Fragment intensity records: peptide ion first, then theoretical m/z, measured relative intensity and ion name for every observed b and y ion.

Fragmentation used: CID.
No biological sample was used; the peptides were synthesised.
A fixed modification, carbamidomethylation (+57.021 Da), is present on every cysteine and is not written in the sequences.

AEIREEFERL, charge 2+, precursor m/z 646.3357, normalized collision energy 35
{201.087, 1%} [b2]
{288.203, 5%} [y2]
{300.161, 1%} [b5++]
{314.171, 1%} [b3]
{417.246, 1%} [y3]
{438.217, 1%} [b7++]
{470.272, 3%} [b4]
{489.754, 25%} [y7++]
{502.738, 1%} [b8++]
{546.296, 100%} [y8++]
{564.314, 9%} [y4]
{580.788, 8%} [b9++]
{599.315, 3%} [b5]
{610.817, 1%} [y9++]
{693.357, 4%} [y5]
{728.357, 8%} [b6]
{822.399, 6%} [y6]
{875.426, 3%} [b7]
{978.500, 1%} [y7]
{1004.468, 9%} [b8]
{1091.584, 1%} [y8]
{1160.569, 1%} [b9]

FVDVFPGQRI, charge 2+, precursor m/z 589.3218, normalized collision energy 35
{247.144, 10%} [b2]
{285.672, 1%} [y5++]
{288.203, 2%} [y2]
{359.206, 1%} [y6++]
{362.171, 24%} [b3]
{408.740, 1%} [y7++]
{416.262, 3%} [y3]
{461.239, 25%} [b4]
{466.253, 1%} [y8++]
{473.283, 4%} [y4]
{515.788, 1%} [y9++]
{523.775, 10%} [b9++]
{570.336, 100%} [y5]
{608.308, 38%} [b5]
{705.361, 3%} [b6]
{717.404, 61%} [y6]
{762.382, 1%} [b7]
{816.473, 8%} [y7]
{890.441, 2%} [b8]
{931.500, 38%} [y8]
{1030.568, 1%} [y9]
{1046.542, 1%} [b9]

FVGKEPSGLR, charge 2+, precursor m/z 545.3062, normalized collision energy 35
{175.119, 3%} [y1]
{247.144, 10%} [b2]
{265.158, 1%} [y5++]
{281.155, 1%} [b5++]
{288.203, 1%} [y2]
{304.166, 3%} [b3]
{345.224, 2%} [y3]
{373.198, 1%} [b7++]
{393.727, 8%} [y7++]
{422.238, 87%} [y8++]
{432.257, 16%} [y4]
{432.261, 16%} [b4]
{458.250, 1%} [b9++]
{471.772, 21%} [y9++]
{529.309, 100%} [y5]
{561.303, 28%} [b5]
{658.352, 74%} [y6]
{658.356, 74%} [b6]
{745.388, 1%} [b7]
{786.447, 7%} [y7]
{802.409, 1%} [b8]
{843.468, 71%} [y8]
{915.493, 5%} [b9]
{942.537, 4%} [y9]

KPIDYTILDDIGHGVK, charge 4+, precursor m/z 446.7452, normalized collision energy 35
{147.113, 1%} [y1]
{147.425, 1%} [y4+++]
{152.105, 1%} [y3++]
{166.433, 1%} [y5+++]
{170.123, 1%} [b3++]
{204.127, 1%} [y6+++]
{226.155, 1%} [b2]
{242.470, 1%} [y7+++]
{246.181, 1%} [y2]
{249.145, 1%} [y5++]
{303.203, 1%} [y3]
{305.687, 11%} [y6++]
{309.168, 1%} [b5++]
{318.507, 20%} [y9+++]
{339.239, 1%} [b3]
{356.201, 22%} [y10+++]
{359.692, 15%} [b6++]
{363.201, 4%} [y7++]
{389.884, 11%} [y11+++]
{416.234, 13%} [b7++]
{420.714, 38%} [y8++]
{440.262, 2%} [y4]
{454.266, 2%} [b4]
{472.776, 7%} [b8++]
{477.256, 100%} [y9++]
{482.581, 1%} [y13+++]
{494.593, 1%} [b13+++]
{497.283, 3%} [y5]
{520.275, 1%} [y14+++]
{530.290, 1%} [b9++]
{533.798, 32%} [y10++]
{546.623, 9%} [b15+++]
{552.626, 2%} [y15+++]
{587.803, 1%} [b10++]
{610.367, 1%} [y6]
{617.329, 7%} [b5]
{644.345, 1%} [b11++]
{718.377, 18%} [b6]
{723.367, 1%} [y13++]
{725.394, 1%} [y7]
{741.385, 1%} [b13++]
{769.896, 1%} [b14++]
{819.430, 1%} [b15++]
{828.436, 1%} [y15++]
{831.461, 7%} [b7]
{840.421, 1%} [y8]
{944.545, 1%} [b8]
{953.505, 1%} [y9]
{1066.589, 1%} [y10]

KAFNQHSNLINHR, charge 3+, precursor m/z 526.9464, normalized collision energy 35
{175.119, 9%} [y1]
{200.139, 1%} [b2]
{231.129, 2%} [b4++]
{270.156, 1%} [y4++]
{295.158, 2%} [b5++]
{312.178, 3%} [y2]
{326.698, 2%} [y5++]
{347.208, 3%} [b3]
{363.688, 11%} [b6++]
{407.204, 14%} [b7++]
{426.221, 16%} [y3]
{427.236, 14%} [y7++]
{461.251, 2%} [b4]
{464.225, 18%} [b8++]
{495.765, 23%} [y8++]
{539.305, 20%} [y4]
{577.309, 7%} [b10++]
{589.309, 14%} [b5]
{616.816, 7%} [y10++]
{634.331, 3%} [b11++]
{652.389, 11%} [y5]
{690.350, 36%} [y11++]
{702.860, 7%} [b12++]
{725.869, 100%} [y12++]
{726.368, 100%} [b6]
{766.432, 13%} [y6]
{813.400, 1%} [b7]
{853.464, 8%} [y7]
{927.443, 1%} [b8]
{990.523, 1%} [y8]
{1040.527, 1%} [b9]
{1118.581, 1%} [y9]
{1153.611, 1%} [b10]
{1267.654, 1%} [b11]

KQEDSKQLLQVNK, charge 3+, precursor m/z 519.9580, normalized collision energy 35
{147.113, 1%} [y1]
{180.616, 1%} [y3++]
{193.605, 1%} [b3++]
{251.119, 1%} [b4++]
{257.161, 2%} [b2]
{261.156, 8%} [y2]
{294.635, 1%} [b5++]
{301.187, 1%} [y5++]
{357.729, 1%} [y6++]
{358.682, 2%} [b6++]
{360.224, 11%} [y3]
{386.203, 3%} [b3]
{479.254, 10%} [b8++]
{485.806, 4%} [y8++]
{488.283, 16%} [y4]
{501.230, 55%} [b4]
{529.322, 58%} [y9++]
{535.796, 6%} [b9++]
{586.835, 8%} [y10++]
{588.262, 9%} [b5]
{599.825, 6%} [b10++]
{601.367, 33%} [y5]
{649.359, 6%} [b11++]
{651.357, 14%} [y11++]
{714.451, 35%} [y6]
{715.386, 100%} [y12++]
{716.357, 45%} [b6]
{842.509, 18%} [y7]
{844.416, 2%} [b7]
{957.500, 1%} [b8]
{970.604, 1%} [y8]
{1057.636, 1%} [y9]
{1070.584, 1%} [b9]
{1172.663, 1%} [y10]
{1198.643, 1%} [b10]
{1301.706, 1%} [y11]

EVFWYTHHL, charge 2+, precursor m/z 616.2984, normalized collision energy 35
{229.118, 9%} [b2]
{254.137, 1%} [y4++]
{269.161, 11%} [y2]
{376.187, 11%} [b3]
{406.220, 10%} [y3]
{428.709, 13%} [y6++]
{502.243, 100%} [y7++]
{507.267, 29%} [y4]
{550.751, 28%} [b8++]
{551.777, 9%} [y8++]
{562.266, 7%} [b4]
{670.331, 70%} [y5]
{725.329, 6%} [b5]
{826.377, 2%} [b6]
{856.410, 45%} [y6]
{963.436, 3%} [b7]
{1003.478, 34%} [y7]
{1100.495, 3%} [b8]
{1102.547, 1%} [y8]

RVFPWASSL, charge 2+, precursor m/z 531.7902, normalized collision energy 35
{219.134, 41%} [y2]
{250.653, 1%} [b4++]
{256.177, 5%} [b2]
{306.166, 37%} [y3]
{343.692, 3%} [b5++]
{377.203, 15%} [y4]
{379.211, 34%} [b6++]
{403.245, 93%} [b3]
{422.727, 18%} [b7++]
{466.243, 27%} [b8++]
{500.298, 6%} [b4]
{563.282, 2%} [y5]
{660.335, 82%} [y6]
{686.377, 39%} [b5]
{757.414, 100%} [b6]
{807.404, 7%} [y7]
{844.446, 78%} [b7]
{906.472, 1%} [y8]
{931.478, 36%} [b8]

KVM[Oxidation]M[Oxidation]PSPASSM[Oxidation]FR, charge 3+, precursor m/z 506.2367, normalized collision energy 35
{175.119, 5%} [y1]
{228.171, 2%} [b2]
{235.115, 1%} [y3++]
{278.631, 1%} [y4++]
{310.151, 1%} [b5++]
{322.147, 12%} [y5++]
{322.187, 12%} [y2]
{353.667, 100%} [b6++]
{375.206, 5%} [b3]
{402.193, 4%} [b7++]
{406.192, 49%} [y7++]
{437.712, 27%} [b8++]
{449.708, 2%} [y8++]
{481.228, 14%} [b9++]
{498.234, 9%} [y9++]
{522.241, 9%} [b4]
{524.744, 4%} [b10++]
{556.255, 8%} [y4]
{598.261, 11%} [b11++]
{619.294, 1%} [b5]
{643.287, 17%} [y5]
{645.270, 41%} [y11++]
{671.796, 8%} [b12++]
{694.804, 71%} [y12++]
{706.326, 28%} [b6]
{714.324, 5%} [y6]
{803.379, 1%} [b7]
{811.377, 69%} [y7]
{874.416, 2%} [b8]
{898.409, 1%} [y8]
{961.448, 1%} [b9]
{1048.480, 1%} [b10]
{1195.516, 1%} [b11]

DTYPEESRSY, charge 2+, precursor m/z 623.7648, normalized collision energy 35
{182.081, 1%} [y1]
{217.082, 3%} [b2]
{269.113, 5%} [y2]
{321.148, 1%} [y5++]
{380.145, 6%} [b3]
{425.214, 5%} [y3]
{434.196, 34%} [y7++]
{477.198, 1%} [b4]
{489.712, 1%} [b8++]
{512.246, 7%} [y4]
{515.727, 50%} [y8++]
{533.228, 3%} [b9++]
{566.251, 1%} [y9++]
{606.241, 6%} [b5]
{641.289, 4%} [y5]
{735.283, 3%} [b6]
{770.332, 3%} [y6]
{822.315, 1%} [b7]
{867.384, 100%} [y7]
{978.416, 8%} [b8]
{1030.448, 6%} [y8]
{1065.448, 3%} [b9]

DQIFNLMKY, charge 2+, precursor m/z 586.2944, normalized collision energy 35
{182.081, 21%} [y1]
{244.093, 44%} [b2]
{310.176, 48%} [y2]
{357.177, 26%} [b3]
{408.210, 1%} [y6++]
{441.217, 21%} [y3]
{464.752, 2%} [y7++]
{495.758, 36%} [b8++]
{504.245, 12%} [b4]
{528.781, 4%} [y8++]
{554.301, 12%} [y4]
{618.288, 8%} [b5]
{668.344, 23%} [y5]
{731.372, 32%} [b6]
{815.412, 69%} [y6]
{862.413, 100%} [b7]
{928.496, 63%} [y7]
{990.508, 68%} [b8]
{1056.555, 1%} [y8]

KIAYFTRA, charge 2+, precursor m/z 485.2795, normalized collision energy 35
{242.186, 7%} [b2]
{246.156, 1%} [y2]
{312.181, 1%} [b5++]
{313.223, 4%} [b3]
{329.171, 1%} [y5++]
{347.204, 5%} [y3]
{362.705, 1%} [b6++]
{364.690, 1%} [y6++]
{421.232, 1%} [y7++]
{440.756, 10%} [b7++]
{494.272, 17%} [y4]
{623.355, 2%} [b5]
{657.336, 28%} [y5]
{724.403, 1%} [b6]
{728.373, 100%} [y6]
{841.457, 58%} [y7]
{880.504, 1%} [b7]

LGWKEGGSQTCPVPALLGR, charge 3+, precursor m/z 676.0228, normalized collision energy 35
{232.140, 1%} [y2]
{243.147, 1%} [b4++]
{265.176, 1%} [y5++]
{307.668, 1%} [b5++]
{313.703, 9%} [y6++]
{336.179, 1%} [b6++]
{345.224, 2%} [y3]
{357.192, 4%} [b3]
{363.237, 1%} [y7++]
{408.206, 1%} [b8++]
{411.763, 10%} [y8++]
{458.309, 3%} [y4]
{472.235, 3%} [b9++]
{485.287, 3%} [b4]
{491.779, 17%} [y9++]
{522.759, 8%} [b10++]
{529.346, 3%} [y5]
{542.303, 8%} [y10++]
{602.774, 26%} [b11++]
{606.332, 2%} [y11++]
{614.330, 3%} [b5]
{626.398, 74%} [y6]
{651.301, 3%} [b12++]
{678.359, 1%} [y13++]
{700.835, 29%} [b13++]
{706.869, 1%} [y14++]
{725.467, 3%} [y7]
{728.373, 2%} [b7]
{749.361, 1%} [b14++]
{771.391, 2%} [y15++]
{784.880, 1%} [b15++]
{815.405, 2%} [b8]
{822.520, 100%} [y8]
{835.438, 2%} [y16++]
{841.422, 3%} [b16++]
{897.964, 3%} [b17++]
{926.475, 2%} [b18++]
{928.478, 3%} [y17++]
{943.463, 7%} [b9]
{956.989, 2%} [y18++]
{982.550, 9%} [y9]
{1044.511, 7%} [b10]
{1083.598, 2%} [y10]
{1204.542, 9%} [b11]
{1211.656, 1%} [y11]
{1298.688, 1%} [y12]
{1400.663, 2%} [b13]